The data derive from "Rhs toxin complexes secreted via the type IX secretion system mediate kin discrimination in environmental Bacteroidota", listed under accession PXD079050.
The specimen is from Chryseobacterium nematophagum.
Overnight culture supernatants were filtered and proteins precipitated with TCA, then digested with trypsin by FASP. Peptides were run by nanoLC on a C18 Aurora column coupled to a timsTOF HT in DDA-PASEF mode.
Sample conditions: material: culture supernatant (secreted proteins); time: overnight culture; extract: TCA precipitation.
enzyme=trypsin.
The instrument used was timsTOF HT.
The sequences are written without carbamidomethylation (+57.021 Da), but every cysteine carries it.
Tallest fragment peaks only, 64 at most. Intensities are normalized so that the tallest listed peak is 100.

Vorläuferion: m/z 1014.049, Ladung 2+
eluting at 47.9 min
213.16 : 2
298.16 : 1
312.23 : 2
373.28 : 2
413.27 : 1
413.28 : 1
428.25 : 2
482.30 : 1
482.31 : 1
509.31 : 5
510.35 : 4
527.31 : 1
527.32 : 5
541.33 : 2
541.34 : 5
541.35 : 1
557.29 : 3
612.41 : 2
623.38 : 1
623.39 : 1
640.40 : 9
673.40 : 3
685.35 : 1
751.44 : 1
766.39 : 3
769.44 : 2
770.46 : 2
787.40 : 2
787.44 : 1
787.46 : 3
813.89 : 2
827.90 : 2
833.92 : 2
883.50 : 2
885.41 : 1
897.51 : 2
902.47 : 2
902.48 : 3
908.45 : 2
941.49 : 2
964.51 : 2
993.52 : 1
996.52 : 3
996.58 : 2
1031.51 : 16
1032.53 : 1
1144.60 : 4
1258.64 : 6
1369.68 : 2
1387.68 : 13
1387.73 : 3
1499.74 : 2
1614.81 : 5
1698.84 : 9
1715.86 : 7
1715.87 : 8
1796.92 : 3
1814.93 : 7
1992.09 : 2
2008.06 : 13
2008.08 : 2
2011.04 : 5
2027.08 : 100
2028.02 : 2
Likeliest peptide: VIVTNIENIEDNYHLLK
ID confidence: confident, 99%
Mods: none | Chemical formula: C91H147N23O29 | Matched intensity: 73% | Bond coverage: 14 of 16 | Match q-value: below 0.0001 | Source protein: Cobalamin-binding protein (D1632_14060, A0A3M7L7I1) | Species: Chryseobacterium nematophagum | Precursor neutral mass: 2026.083 Da
Peak assignments: 373.28 [y3] | 510.35 [y4] | 673.40 [y5] | 787.44 [y6] | 902.47 [y7] | 1031.51 [y8] | 1144.60 [y9] | 1258.64 [y10] | 1387.68 [y11] | 1614.81 [y13] | 1715.86 [y14] | 1814.93 [y15] | 964.51 [y16 2+] | 213.16 [b2] | 312.23 [b3] | 413.27 [b4] | 527.32 [b5] | 640.40 [b6] | 769.44 [b7] | 883.50 [b8] | 996.58 [b9] | 827.90 [b14 2+] | 1369.68 [y11-H2O] | 685.35 [y11-H2O 2+] | 1698.84 [y14-NH3] | 1796.92 [y15-H2O] | 509.31 [b5-H2O] | 623.38 [b6-NH3] | 751.44 [b7-H2O] | 1499.74 [b13-H2O] | 612.41 [a6] | 2027.08 [precursor] | 428.25 [internal IVTN]